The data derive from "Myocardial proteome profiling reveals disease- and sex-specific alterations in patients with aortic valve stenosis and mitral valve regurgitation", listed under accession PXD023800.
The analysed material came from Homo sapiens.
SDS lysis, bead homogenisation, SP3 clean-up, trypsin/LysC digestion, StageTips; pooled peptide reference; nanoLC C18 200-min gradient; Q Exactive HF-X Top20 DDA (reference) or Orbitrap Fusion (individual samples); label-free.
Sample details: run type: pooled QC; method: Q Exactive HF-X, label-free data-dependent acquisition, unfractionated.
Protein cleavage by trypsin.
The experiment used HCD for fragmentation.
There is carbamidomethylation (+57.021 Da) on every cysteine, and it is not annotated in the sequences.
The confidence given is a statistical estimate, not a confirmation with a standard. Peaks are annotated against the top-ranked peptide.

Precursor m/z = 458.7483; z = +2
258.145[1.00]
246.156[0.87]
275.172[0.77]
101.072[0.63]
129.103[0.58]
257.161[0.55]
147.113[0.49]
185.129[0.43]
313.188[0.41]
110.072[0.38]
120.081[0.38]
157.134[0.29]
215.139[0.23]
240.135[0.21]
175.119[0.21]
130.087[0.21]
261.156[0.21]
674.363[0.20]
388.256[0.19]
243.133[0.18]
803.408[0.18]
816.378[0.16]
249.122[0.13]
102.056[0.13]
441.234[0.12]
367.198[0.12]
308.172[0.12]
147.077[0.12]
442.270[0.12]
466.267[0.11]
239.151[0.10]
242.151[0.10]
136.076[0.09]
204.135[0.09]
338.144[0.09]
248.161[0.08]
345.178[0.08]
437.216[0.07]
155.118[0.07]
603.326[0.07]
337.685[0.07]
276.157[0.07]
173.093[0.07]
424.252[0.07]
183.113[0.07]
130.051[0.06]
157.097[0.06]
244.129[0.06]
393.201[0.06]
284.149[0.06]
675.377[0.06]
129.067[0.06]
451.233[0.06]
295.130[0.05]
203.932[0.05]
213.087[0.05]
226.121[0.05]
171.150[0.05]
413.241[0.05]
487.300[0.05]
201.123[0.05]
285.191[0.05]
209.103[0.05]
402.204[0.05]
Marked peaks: imm(E) = 102.056, imm(H) = 110.072, y1-H2O = 129.103, y1-NH3 = 130.087, imm(Y) = 136.076, y1 = 147.113, y2 = 204.135, a2 = 215.139, b4^2 = 226.121, b2 = 243.133, internal AHV = 308.172, y6^2 = 337.685, internal EAH = 338.144, y3 = 367.198, y7-H2O^2 = 393.201, y7^2 = 402.204, internal EAHV = 437.216, b4 = 451.233, y4 = 466.267, y5 = 603.326, y6 = 674.363, y7 = 803.408
Peptide call: IEAHVYGK [very strong]
Modified residues: none; Calculated monoisotopic mass: 915.4814 Da; Intensity explained: 30%; Backbone bonds with an ion: 7 of 7; Measured neutral mass: 915.482 Da; Stretches of unproven order: none